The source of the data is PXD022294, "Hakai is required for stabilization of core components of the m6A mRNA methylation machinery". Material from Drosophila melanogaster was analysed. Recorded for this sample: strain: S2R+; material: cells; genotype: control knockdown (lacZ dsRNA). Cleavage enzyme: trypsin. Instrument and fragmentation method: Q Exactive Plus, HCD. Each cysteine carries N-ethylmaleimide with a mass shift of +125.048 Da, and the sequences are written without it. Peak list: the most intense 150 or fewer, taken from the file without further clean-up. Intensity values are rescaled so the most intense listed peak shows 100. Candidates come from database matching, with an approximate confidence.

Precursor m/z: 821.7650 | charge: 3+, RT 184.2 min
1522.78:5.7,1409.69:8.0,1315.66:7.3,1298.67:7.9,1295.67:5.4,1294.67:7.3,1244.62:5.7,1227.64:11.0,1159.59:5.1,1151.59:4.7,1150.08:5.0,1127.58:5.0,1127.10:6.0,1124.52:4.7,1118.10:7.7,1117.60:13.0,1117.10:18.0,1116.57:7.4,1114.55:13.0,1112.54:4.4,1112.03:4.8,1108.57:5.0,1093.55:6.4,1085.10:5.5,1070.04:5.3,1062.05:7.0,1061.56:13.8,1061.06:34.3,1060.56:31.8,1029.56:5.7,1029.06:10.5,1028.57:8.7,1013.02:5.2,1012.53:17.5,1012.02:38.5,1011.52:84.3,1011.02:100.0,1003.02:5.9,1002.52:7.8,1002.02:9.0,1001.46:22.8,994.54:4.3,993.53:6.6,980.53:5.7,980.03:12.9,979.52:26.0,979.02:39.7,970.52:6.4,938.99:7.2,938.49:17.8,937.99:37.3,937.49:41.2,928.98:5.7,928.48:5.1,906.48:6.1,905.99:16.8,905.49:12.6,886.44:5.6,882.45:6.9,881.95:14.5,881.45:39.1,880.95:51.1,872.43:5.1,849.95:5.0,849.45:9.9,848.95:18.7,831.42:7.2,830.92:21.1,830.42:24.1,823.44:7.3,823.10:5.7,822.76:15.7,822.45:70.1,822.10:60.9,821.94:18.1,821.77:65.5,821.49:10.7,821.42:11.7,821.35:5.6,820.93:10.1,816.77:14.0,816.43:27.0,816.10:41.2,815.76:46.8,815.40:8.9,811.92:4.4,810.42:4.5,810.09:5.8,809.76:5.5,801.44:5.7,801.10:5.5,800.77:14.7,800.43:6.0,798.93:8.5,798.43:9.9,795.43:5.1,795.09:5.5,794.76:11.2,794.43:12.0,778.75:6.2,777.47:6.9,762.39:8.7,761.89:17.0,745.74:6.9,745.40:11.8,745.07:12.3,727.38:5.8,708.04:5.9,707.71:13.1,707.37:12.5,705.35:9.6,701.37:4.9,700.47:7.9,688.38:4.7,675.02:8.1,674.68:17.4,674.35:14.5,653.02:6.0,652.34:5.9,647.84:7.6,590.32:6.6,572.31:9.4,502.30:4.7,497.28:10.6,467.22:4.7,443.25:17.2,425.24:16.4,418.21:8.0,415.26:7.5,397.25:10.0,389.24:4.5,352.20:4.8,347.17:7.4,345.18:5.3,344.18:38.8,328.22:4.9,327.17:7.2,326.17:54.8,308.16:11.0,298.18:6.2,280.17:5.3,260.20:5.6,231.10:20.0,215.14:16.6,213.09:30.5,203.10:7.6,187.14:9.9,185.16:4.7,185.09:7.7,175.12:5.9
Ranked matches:
#1 ETLVFLTHLDSVDTDRIM[+15.9949]TLK [confident, 99%]
Precursor mass error: +0.2 ppm | Intensity explained: 74% | Bonds covered: 14 of 20 | Source protein: Exportin-1 (emb, Q9TVM2) | Protein positions: 451-471 | Species: Drosophila melanogaster | Observed mass: 2462.273 Da | Order not shown by the fragments: S11-V12, T14-D15, R16-T19, L20-K21
Identified fragments: y2 = 260.20, y6 = 777.47, y6++ = 389.24, y8++ = 497.28, y9 = 1108.57, y11 = 1294.67, y11++ = 647.84, y12 = 1409.69, y12++ = 705.35, y13 = 1522.78, y13++ = 761.89, y14++ = 830.42, y15++ = 880.95, y16++ = 937.49, y17++ = 1011.02, y18++ = 1060.56, y18+++ = 707.37, y19++ = 1117.10, y19+++ = 745.07, y20+++ = 778.75, b2 = 231.10, b3 = 344.18, b4 = 443.25, b5 = 590.32, y14-CH4SO++ = 798.43, y15-CH4SO++ = 848.95, y15-NH3++ = 872.43, y16-CH4SO++ = 905.49, y16-H2O++ = 928.48, y17-CH4SO++ = 979.02, y17-H2O++ = 1002.02, y19-CH4SO++ = 1085.10, b2-H2O = 213.09, b3-H2O = 326.17, b4-H2O = 425.24, b5-H2O = 572.31, b19-H2O++ = 1093.55, b20-H2O++ = 1150.08, a2 = 203.10, a4 = 415.26, prec-CH4SO+++ = 800.43, prec-H2O+++ = 815.76, prec+++ = 821.77, TL-CO internal = 187.14, TL internal = 215.14, LTH internal = 352.20, THLD internal = 467.22, b3-H2O M+1 = 327.17, b3 M+1 = 345.18, y18+++ M+1 = 707.71, y18+++ M+2 = 708.04, y19+++ M+1 = 745.40, y19+++ M+2 = 745.74, y13++ M+1 = 762.39, y14-CH4SO++ M+1 = 798.93, prec-CH4SO+++ M+1 = 800.77, prec-CH4SO+++ M+2 = 801.10, prec-CH4SO+++ M+3 = 801.44, prec-H2O+++ M+1 = 816.10, prec-H2O+++ M+2 = 816.43, prec-H2O+++ M+3 = 816.77, prec+++ M+1 = 822.10, y14++ M+1 = 830.92, y14++ M+2 = 831.42, y15-CH4SO++ M+1 = 849.45, y15-CH4SO++ M+2 = 849.95, y15++ M+1 = 881.45, y15++ M+2 = 881.95, y15++ M+3 = 882.45, y16-CH4SO++ M+1 = 905.99, y16-CH4SO++ M+2 = 906.48, y16-H2O++ M+1 = 928.98, y16++ M+1 = 937.99, y16++ M+2 = 938.49, y16++ M+3 = 938.99, y17-CH4SO++ M+1 = 979.52, y17-CH4SO++ M+2 = 980.03, y17-CH4SO++ M+3 = 980.53, y17-H2O++ M+1 = 1002.52, y17++ M+1 = 1011.52, y17++ M+2 = 1012.02, y17++ M+3 = 1012.53, y18++ M+1 = 1061.06, y18++ M+2 = 1061.56, y18++ M+3 = 1062.05, y19++ M+1 = 1117.60, y19++ M+2 = 1118.10, y11 M+1 = 1295.67